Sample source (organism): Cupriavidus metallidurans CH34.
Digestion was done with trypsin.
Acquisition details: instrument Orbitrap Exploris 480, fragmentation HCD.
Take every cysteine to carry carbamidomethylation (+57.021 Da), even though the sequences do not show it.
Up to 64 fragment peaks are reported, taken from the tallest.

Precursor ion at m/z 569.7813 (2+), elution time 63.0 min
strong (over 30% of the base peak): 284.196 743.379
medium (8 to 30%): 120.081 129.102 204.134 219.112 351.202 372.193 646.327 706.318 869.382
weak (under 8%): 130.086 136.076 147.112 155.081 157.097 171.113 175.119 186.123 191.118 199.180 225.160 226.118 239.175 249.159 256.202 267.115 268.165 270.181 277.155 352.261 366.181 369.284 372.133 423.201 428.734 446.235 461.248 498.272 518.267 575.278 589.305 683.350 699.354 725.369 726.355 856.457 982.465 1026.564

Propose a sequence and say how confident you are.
{"GVLYMEGVDR": 0.99}

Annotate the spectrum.
y6 at 706.318 | y7 at 869.382 | a2 at 129.102 | y1 at 175.119 | y5 at 575.278 | y4 at 446.235 | imm(Y) at 136.076 | b2 at 157.097 | y8 at 982.465 | b3 at 270.181

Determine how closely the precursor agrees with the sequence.
Against the calculated m/z of 569.7817, the error is -0.7 ppm.

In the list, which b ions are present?
b2 and b3.

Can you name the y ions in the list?
y1, y4, y5, y6, y7 and y8.